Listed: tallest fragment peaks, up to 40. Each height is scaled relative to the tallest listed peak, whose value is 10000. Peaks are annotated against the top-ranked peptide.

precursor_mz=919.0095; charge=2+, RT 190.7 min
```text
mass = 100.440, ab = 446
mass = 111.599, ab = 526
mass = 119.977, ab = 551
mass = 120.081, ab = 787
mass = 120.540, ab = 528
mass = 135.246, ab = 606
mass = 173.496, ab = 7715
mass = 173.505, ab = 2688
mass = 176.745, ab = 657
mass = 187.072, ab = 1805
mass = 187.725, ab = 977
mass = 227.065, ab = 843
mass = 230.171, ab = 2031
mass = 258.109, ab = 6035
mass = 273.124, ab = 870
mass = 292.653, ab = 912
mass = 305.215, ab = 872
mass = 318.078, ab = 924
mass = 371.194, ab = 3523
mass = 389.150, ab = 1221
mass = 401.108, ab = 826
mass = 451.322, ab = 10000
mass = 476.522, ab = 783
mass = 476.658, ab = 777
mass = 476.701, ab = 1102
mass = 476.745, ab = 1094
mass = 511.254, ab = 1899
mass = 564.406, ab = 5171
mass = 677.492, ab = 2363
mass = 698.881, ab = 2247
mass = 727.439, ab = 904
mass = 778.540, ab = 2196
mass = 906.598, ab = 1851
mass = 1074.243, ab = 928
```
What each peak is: 451.32 [y1 +K(+304.21)]; 564.41 [y2 +L]; 677.49 [y3 +I]; 778.54 [y4 +T]; 906.60 [y6 +GA]; 187.07 [b2 +DA]; 258.11 [b3 +A]; 371.19 [b4 +L]; 305.22 [tag ion]
Rank 1: DAALMVTNDGATILK(+304.21)
Estimated confidence: firm
PTMs: a TMTpro tag on K15; Chemical formula: C73[13C]7H138N18[15N]2O26S; Monoisotopic mass: 1835.9987 Da; Bonds covered: 8 of 14; Source protein: T-complex protein 1 subunit beta (Cct2, P80314); Species: Mus musculus

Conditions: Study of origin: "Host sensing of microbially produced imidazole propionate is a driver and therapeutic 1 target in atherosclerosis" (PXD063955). Source species: Mus musculus. The sample was digested using trypsin. Setup: Orbitrap Fusion, HCD.